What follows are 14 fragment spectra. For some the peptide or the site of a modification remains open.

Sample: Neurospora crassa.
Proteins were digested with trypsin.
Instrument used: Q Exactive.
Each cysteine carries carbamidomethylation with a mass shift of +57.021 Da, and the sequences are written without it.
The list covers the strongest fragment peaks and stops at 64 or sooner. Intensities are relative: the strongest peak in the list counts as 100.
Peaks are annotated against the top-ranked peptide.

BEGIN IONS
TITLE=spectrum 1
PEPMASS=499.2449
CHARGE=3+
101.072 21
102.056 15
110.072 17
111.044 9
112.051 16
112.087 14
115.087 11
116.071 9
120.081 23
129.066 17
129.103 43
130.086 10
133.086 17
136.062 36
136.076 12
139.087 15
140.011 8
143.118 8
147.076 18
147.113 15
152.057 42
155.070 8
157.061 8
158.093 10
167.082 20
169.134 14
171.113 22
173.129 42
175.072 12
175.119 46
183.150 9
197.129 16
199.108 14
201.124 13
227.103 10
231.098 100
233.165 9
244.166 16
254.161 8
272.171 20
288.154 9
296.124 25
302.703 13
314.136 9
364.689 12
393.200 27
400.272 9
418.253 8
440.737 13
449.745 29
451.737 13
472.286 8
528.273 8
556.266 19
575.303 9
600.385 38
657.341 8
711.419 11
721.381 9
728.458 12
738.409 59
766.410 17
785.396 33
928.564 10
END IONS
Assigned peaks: immonium Q (101.07) | immonium E (102.06) | immonium R-NH3 (112.09) | y1-H2O (129.10) | y1-NH3 (130.09) | a2 (147.08) | y1 (147.11) | b2-H2O (157.06) | b2 (175.07) | y2 (244.17) | y3 (400.27) | y5 (600.39) | y6-NH3 (711.42) | y8 (928.56)
Putative IDs:
1. SSS[Phospho]PESLQSIRPK, probability 0.75
2. SS[Phospho]SPESLQSIRPK, probability 0.05
3. S[Phospho]SSPESLQSIRPK, probability 0.05
Same sequence; the site is what is uncertain.
Source protein: Clockswitch protein CSW-1 (crf10-1, Q7S159)

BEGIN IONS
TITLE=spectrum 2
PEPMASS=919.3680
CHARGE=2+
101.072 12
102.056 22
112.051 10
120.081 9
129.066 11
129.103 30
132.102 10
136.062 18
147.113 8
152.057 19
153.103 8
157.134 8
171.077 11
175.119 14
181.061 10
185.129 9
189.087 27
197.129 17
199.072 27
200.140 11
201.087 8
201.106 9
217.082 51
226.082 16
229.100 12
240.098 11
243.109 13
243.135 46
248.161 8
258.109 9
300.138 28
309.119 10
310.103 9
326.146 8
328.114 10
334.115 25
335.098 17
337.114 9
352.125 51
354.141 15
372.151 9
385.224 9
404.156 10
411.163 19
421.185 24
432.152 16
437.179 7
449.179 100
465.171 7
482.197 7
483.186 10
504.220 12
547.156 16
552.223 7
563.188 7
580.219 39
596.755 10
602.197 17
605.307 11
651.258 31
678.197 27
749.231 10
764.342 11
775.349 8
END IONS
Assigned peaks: immonium Q (101.07) | immonium E (102.06) | y1 (132.10) | b2 (226.08) | int GAE-H2O (240.10) | int NGA (243.11) | y2-H2O (243.14) | int GAE (258.11) | int PMA (300.14) | b4-H3PO4 (352.13) | int EQN-H2O (354.14) | int EQN (372.15) | b5-H3PO4 (449.18) | b5 (547.16) | b6-H3PO4 (580.22) | b7-H3PO4 (651.26) | b6 (678.20) | b7 (749.23) | b8-H3PO4 (764.34)
Putative IDs:
1. [Gln->pyro-Glu]-QNGS[Phospho]PMAIEQNGAESEL, probability 0.90
Theoretical neutral mass: 1836.7237 Da | Source protein: Casein kinase II subunit beta-1 (ckb-1, Q8TG12)

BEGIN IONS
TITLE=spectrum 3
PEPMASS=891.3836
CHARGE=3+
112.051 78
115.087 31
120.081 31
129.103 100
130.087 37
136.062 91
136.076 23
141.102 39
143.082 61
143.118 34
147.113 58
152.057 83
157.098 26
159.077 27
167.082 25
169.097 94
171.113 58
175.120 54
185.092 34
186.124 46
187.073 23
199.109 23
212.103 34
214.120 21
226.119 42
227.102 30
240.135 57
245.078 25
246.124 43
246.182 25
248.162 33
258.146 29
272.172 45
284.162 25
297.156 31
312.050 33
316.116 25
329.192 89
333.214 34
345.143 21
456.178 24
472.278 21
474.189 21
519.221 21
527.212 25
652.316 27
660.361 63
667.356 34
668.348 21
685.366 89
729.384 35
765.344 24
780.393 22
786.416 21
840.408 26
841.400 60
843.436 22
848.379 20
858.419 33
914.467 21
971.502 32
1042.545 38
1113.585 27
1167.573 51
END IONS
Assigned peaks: a2 (115.09) | b2 (143.08) | y1 (175.12) | a3 (186.12) | b3 (214.12) | int AAP (240.14) | y3 (329.19) | int DGAT (345.14) | y7-H2O (667.36) | y7 (685.37) | y8 (786.42) | y10 (914.47)
Putative IDs:
1. AAAPSWGHEAT[Phospho]PNADSDGATPSATPGR, probability 0.45
2. AAAPS[Phospho]WGHEATPNADSDGATPSATPGR, probability 0.30
3. AAAPSWGHEATPNADS[Phospho]DGATPSATPGR, probability 0.15
Same sequence; the site is what is uncertain.
Source protein: SANT domain-containing protein (NCU10346, V5IN25)

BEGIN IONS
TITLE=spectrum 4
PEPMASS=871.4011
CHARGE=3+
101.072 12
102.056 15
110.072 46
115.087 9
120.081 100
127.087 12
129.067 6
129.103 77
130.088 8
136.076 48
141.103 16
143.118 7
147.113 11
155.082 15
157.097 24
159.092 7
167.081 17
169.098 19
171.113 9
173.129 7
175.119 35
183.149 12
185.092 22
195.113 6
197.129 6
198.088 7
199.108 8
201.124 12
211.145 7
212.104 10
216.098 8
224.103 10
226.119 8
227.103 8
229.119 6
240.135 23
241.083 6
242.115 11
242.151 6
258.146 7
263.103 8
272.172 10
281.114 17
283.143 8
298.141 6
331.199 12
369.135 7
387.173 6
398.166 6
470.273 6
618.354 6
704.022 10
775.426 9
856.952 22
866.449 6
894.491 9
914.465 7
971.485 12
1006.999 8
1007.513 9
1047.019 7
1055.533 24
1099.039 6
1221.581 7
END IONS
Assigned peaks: immonium F (120.08) | immonium Y (136.08) | y1 (175.12) | int GPS-H2O (224.10) | int GPS (242.12) | b4-H2O (387.17) | int PAND (398.17) | y11++ (618.35) | y15-H3PO4++ (775.43) | y16-H3PO4++ (856.95) | y8 (894.49) | y17-H3PO4++ (914.47) | y18-H3PO4++ (971.49) | y19-H3PO4++ (1007.00) | y20-H3PO4++ (1055.53) | y21-H3PO4++ (1099.04)
Putative IDs:
1. YGPSPANDYTSGS[Phospho]GRKPGFFASLR, probability 0.30
2. YGPSPANDYTS[Phospho]GSGRKPGFFASLR, probability 0.30
3. YGPSPANDYT[Phospho]SGSGRKPGFFASLR, probability 0.25
Same sequence; the site is what is uncertain.
Source protein: MARVEL domain-containing protein (NCU03735, Q1K7X4)

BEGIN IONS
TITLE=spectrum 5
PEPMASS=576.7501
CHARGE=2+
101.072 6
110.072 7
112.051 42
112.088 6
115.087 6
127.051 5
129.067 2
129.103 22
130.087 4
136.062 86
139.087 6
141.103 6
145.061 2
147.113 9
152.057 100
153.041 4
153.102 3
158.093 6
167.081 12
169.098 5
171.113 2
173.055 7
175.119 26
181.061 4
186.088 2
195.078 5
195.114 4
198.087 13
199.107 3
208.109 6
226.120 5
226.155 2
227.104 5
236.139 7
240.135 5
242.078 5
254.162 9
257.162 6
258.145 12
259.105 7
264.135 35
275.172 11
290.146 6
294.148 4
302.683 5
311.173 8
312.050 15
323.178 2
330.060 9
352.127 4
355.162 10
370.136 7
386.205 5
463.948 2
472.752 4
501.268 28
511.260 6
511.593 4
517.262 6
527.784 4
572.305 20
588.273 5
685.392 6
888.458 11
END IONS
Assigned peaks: immonium Q (101.07) | y1-H2O (129.10) | y1-NH3 (130.09) | a2 (145.06) | y1 (147.11) | b2 (173.06) | b3-H3PO4 (242.08) | y2-H2O (257.16) | y2-NH3 (258.15) | y2 (275.17) | b4-H3PO4 (370.14) | y3-H2O (386.21) | y4 (501.27) | y5 (572.31) | y6 (685.39)
Putative IDs:
1. GDS[Phospho]QIAPEQK, probability 0.99
Theoretical neutral mass: 1151.4860 Da | Source protein: Actin cytoskeleton-regulatory complex protein SLA1 (NCU02978, V5IRG8)

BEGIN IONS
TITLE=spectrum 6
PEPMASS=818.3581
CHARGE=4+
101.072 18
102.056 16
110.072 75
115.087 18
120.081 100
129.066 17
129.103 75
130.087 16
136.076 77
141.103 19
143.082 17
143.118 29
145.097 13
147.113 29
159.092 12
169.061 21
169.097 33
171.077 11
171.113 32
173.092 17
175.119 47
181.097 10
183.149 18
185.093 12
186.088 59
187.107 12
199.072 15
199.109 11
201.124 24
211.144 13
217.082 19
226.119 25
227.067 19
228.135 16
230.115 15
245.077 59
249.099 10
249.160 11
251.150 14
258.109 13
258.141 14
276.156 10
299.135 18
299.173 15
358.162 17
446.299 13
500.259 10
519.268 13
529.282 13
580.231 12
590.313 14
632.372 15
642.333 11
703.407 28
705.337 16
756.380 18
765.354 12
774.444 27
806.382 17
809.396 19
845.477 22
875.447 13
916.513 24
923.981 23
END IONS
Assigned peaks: immonium Q (101.07) | immonium E (102.06) | immonium H (110.07) | b2-NH3 (169.06) | y1 (175.12) | b2 (186.09) | b3 (299.17) | y4 (500.26) | y6 (642.33) | y7 (756.38)
Putative IDs:
1. GQLEEQHQPIALHS[Phospho]QSS[Phospho]M[Oxidation]HSLNAAHTSR, probability 0.10
2. GQLEEQHQPIALHS[Phospho]QSSM[Oxidation]HS[Phospho]LNAAHTSR, probability 0.10
3. GQLEEQHQPIALHSQSS[Phospho]M[Oxidation]HS[Phospho]LNAAHTSR, probability 0.10
4. GQLEEQHQPIALHS[Phospho]QS[Phospho]SM[Oxidation]HSLNAAHTSR, probability 0.10
Same sequence; the site is what is uncertain.

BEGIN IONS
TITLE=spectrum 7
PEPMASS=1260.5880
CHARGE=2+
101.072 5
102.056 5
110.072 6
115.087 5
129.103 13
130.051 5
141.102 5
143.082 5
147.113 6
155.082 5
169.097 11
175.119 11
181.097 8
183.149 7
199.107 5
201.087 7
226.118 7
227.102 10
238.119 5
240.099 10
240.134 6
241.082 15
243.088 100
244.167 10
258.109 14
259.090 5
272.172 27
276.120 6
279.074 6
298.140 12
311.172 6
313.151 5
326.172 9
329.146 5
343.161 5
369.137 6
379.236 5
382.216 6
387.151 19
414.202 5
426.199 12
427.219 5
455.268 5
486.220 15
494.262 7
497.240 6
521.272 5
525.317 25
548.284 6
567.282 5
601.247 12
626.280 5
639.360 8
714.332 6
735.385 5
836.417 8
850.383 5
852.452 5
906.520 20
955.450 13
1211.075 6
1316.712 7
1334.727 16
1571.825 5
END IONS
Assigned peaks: y1 (175.12) | y2 (272.17) | b4-H2O (313.15) | b5-H2O (414.20) | y5 (525.32) | y6 (639.36) | y9 (906.52) | y13-H2O (1316.71) | y13 (1334.73)
Putative IDs:
1. TSAATMSSNPGT[Phospho]PPFSPGLNPGVPR, probability 0.35
2. TS[Phospho]AATMSSNPGTPPFSPGLNPGVPR, probability 0.20
3. T[Phospho]SAATMSSNPGTPPFSPGLNPGVPR, probability 0.15
4. TSAAT[Phospho]MSSNPGTPPFSPGLNPGVPR, probability 0.05
Same sequence; the site is what is uncertain.

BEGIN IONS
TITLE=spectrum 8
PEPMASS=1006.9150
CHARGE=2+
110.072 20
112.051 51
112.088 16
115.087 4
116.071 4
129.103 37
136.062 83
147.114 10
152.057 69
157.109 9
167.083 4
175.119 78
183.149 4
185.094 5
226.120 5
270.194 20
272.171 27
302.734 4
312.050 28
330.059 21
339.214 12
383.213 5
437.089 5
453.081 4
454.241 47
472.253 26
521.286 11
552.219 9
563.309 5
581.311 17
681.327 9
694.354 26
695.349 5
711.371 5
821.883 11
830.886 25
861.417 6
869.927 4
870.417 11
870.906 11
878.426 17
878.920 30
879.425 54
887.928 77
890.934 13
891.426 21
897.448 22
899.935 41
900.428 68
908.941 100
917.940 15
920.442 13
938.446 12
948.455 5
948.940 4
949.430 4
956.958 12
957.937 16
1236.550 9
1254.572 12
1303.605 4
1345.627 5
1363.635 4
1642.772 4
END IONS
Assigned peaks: immonium R-NH3 (112.09) | y1-H2O (157.11) | y1 (175.12) | b2 (270.19) | b3-H3PO4 (339.21) | b4-H3PO4 (454.24) | b4 (552.22) | y4-H3PO4 (563.31) | b7-H3PO4 (711.37) | b9-H3PO4 (897.45) | y7-H3PO4 (920.44) | parent-H3PO4++ (957.94) | b12-H3PO4 (1254.57) | y12-H3PO4 (1363.64)
Putative IDs:
1. RLS[Phospho]DGSIADNQDYS[Phospho]RR, probability 0.90
Theoretical neutral mass: 2011.8150 Da | Source protein: WSC-1 (wsc-1, V5IKT6)

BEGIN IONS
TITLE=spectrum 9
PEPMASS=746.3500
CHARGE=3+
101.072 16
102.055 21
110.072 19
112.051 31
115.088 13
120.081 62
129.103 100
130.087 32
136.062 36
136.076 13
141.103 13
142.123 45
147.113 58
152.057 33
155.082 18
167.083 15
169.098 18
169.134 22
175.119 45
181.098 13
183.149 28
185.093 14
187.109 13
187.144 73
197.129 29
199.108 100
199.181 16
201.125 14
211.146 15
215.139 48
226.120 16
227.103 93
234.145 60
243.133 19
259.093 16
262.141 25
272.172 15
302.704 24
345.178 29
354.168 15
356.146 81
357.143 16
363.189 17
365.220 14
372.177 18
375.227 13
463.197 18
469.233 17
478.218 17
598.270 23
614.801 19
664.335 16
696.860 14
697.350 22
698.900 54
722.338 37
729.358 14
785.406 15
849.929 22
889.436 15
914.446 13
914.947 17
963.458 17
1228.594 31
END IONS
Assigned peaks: immonium E (102.06) | immonium F (120.08) | y1-H2O (129.10) | y1-NH3 (130.09) | y1 (147.11) | a2 (187.14) | b2-H2O (197.13) | b2 (215.14) | y2 (234.15) | y3-H2O (345.18) | int EEI-H2O (354.17) | int PEE (356.15) | y3 (363.19) | int EEI (372.18) | int PEEI (469.23) | y4 (478.22) | int PEEIE (598.27) | y11-H3PO4++ (614.80) | y12-H3PO4++ (664.34) | y6 (722.34) | y14-H3PO4++ (785.41) | y15-H3PO4++ (849.93) | y16-H3PO4++ (914.45) | y16-H3PO4++ iso1 (914.95) | y11-H3PO4 (1228.59)
Putative IDs:
1. ITPEEIEVPRSPS[Phospho]PFDESK, probability 0.65
2. ITPEEIEVPRS[Phospho]PSPFDESK, probability 0.30
Same sequence; the site is what is uncertain.
Source protein: Involucrin repeat protein (NCU02793, V5IRA6)

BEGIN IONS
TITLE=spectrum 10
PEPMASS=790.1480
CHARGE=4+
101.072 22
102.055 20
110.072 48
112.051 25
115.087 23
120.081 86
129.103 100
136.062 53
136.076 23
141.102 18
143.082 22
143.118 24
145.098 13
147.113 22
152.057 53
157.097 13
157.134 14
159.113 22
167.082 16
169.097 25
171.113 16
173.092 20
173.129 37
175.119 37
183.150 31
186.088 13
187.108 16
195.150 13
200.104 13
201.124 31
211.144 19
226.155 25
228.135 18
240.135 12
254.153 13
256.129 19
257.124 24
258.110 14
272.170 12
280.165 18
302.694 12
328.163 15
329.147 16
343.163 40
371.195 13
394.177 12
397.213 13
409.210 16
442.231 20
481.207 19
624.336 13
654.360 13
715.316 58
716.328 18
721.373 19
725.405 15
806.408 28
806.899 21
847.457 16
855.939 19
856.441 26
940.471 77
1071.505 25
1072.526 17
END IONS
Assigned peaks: immonium Q (101.07) | immonium E (102.06) | immonium H (110.07) | y1-H2O (129.10) | y1 (147.11) | b2 (228.14) | int NDV (329.15) | b3 (343.16) | int IEQ (371.20) | y3 (394.18) | b4 (442.23) | y4 (481.21) | b6-H3PO4 (624.34) | y6 (715.32) | y14++ (806.41) | y15++ (855.94) | y15++ iso1 (856.44) | y8 (940.47) | y9 (1071.51)
Putative IDs:
1. INDVIS[Phospho]PLESVSIVGIEQLMPKPHSCSK, probability 0.70
2. INDVISPLES[Phospho]VSIVGIEQLMPKPHSCSK, probability 0.10
3. INDVISPLESVS[Phospho]IVGIEQLMPKPHSCSK, probability 0.10
Same sequence; the site is what is uncertain.
Source protein: SAM and PH domain-containing protein (ham-9, Q7S041)

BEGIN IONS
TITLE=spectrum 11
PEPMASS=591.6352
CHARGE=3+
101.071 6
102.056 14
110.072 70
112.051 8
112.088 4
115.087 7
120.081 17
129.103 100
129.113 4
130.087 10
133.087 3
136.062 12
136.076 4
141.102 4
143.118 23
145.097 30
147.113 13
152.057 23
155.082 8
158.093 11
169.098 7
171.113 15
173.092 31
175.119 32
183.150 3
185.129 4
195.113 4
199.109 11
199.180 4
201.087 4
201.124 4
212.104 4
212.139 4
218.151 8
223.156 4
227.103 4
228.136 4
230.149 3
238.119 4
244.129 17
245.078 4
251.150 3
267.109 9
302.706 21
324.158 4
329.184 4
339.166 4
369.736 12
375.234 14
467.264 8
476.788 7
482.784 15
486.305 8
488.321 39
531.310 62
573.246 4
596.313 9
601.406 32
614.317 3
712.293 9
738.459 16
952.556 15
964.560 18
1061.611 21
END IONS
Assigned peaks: immonium E (102.06) | immonium H (110.07) | immonium R-NH3 (112.09) | immonium R (129.11) | y1-NH3 (158.09) | y1 (175.12) | int PP (195.11) | int EP-CO (199.11) | int IS (201.12) | b2-H2O (212.14) | int HI-CO (223.16) | int EP (227.10) | b2 (230.15) | int HI (251.15) | int EH (267.11) | int EPP (324.16) | y6++ (369.74) | y3 (375.23) | y8++ (482.78) | y4 (488.32) | y9++ (531.31) | y5 (601.41) | b6-H3PO4 (614.32) | b6 (712.29) | y6 (738.46) | y8 (964.56) | y9 (1061.61)
Putative IDs:
1. KTS[Phospho]SVEPPEHIISLR, probability 0.50
2. KTSS[Phospho]VEPPEHIISLR, probability 0.40
3. KT[Phospho]SSVEPPEHIISLR, probability 0.10
Same sequence; the site is what is uncertain.
Source protein: Histone acetyltransferase (hat-6, Q7S627)

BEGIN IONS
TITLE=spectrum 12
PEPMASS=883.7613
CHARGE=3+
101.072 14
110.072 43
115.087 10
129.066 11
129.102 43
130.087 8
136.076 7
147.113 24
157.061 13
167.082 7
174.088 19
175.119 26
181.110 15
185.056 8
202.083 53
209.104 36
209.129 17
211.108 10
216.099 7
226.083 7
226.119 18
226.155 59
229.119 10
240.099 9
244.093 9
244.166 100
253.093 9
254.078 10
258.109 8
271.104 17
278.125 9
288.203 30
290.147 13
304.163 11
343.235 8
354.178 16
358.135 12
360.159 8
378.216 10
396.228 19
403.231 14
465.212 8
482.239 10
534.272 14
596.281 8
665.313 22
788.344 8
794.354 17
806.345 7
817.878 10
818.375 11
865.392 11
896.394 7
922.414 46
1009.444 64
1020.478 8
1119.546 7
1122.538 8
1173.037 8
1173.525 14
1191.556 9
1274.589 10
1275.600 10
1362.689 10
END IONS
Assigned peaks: immonium Q (101.07) | immonium H (110.07) | y1-H2O (129.10) | y1-NH3 (130.09) | y1 (147.11) | b2-NH3 (209.13) | b2 (226.16) | y2 (244.17) | y3 (343.24) | int QPQ (354.18) | b4-H3PO4 (396.23) | int QPQQ (482.24) | b7 (806.35)
Putative IDs:
1. KPST[Phospho]PSQPQQQPQQHELSAEVPK, probability 0.50
2. KPS[Phospho]TPSQPQQQPQQHELSAEVPK, probability 0.30
3. KPSTPS[Phospho]QPQQQPQQHELSAEVPK, probability 0.05
Same sequence; the site is what is uncertain.
Source protein: G2/M phase checkpoint control protein Sum2 (NCU03366, Q7RX24)

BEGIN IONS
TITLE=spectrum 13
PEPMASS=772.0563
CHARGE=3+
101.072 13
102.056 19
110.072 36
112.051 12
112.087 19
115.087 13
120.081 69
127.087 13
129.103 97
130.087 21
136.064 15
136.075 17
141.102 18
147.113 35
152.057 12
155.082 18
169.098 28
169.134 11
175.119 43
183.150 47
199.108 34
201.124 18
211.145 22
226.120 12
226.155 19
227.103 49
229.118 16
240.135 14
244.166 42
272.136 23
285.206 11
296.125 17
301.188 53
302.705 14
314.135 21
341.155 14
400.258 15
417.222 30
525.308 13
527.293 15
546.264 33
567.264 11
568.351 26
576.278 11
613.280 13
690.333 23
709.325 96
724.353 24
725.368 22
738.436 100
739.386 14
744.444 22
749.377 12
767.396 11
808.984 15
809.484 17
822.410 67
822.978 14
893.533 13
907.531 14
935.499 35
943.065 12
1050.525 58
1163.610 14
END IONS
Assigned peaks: immonium Q (101.07) | immonium E (102.06) | immonium R-NH3 (112.09) | immonium Y (136.08) | y1 (175.12) | b2 (285.21) | int PES-H2O (296.13) | int PES (314.14) | y3 (417.22) | b10-H3PO4++ (527.29) | y4 (546.26) | b10++ (576.28) | int PESAID (613.28) | b12++ (690.33) | y5 (709.33) | b6-H2O (749.38) | y6 (822.41) | y7 (935.50) | y8 (1050.53) | y9 (1163.61)
Putative IDs:
1. RKS[Phospho]LTTPESAIDILYENQR, probability 0.55
2. RKSLTT[Phospho]PESAIDILYENQR, probability 0.25
3. RKSLT[Phospho]TPESAIDILYENQR, probability 0.15
Same sequence; the site is what is uncertain.
Source protein: Peroxin/Ferlin domain-containing protein (NCU04604, Q1K6B6)

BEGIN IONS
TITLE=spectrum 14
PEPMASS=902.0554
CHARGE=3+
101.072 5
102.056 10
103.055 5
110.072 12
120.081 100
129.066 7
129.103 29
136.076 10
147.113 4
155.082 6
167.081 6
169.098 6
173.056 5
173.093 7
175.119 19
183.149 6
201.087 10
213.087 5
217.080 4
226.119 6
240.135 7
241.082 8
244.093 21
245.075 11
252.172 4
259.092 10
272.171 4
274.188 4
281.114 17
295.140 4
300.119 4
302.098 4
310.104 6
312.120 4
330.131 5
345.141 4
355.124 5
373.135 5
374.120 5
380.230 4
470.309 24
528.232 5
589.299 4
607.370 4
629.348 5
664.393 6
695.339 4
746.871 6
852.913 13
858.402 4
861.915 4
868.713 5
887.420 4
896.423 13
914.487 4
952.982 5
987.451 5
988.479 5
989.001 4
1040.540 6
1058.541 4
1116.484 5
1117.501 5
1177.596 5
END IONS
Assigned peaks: a2 (101.07) | immonium E (102.06) | immonium H (110.07) | b2 (129.07) | immonium Y (136.08) | y1 (175.12) | b3 (244.09) | y2 (274.19) | int SPD (300.12) | int GDE (302.10) | int EEA-H2O (312.12) | int EEA (330.13) | a4 (345.14) | b4-H2O (355.12) | b4 (373.14) | int DEE (374.12) | y4 (470.31) | int PDSLD (528.23) | y11-H3PO4++ (589.30) | y5 (607.37) | y6 (664.39) | y14-H3PO4++ (746.87) | y16-H3PO4++ (852.91) | y17-H3PO4++ (896.42) | y8 (914.49) | y19-H3PO4++ (988.48) | y11-H3PO4 (1177.60)
Putative IDs:
1. AGDEEEALSPDSLDHGS[Phospho]SYGHPVVR, probability 0.95
Theoretical neutral mass: 2703.1450 Da | Source protein: PAP2 domain-containing protein (NCU02755, Q7SCX9)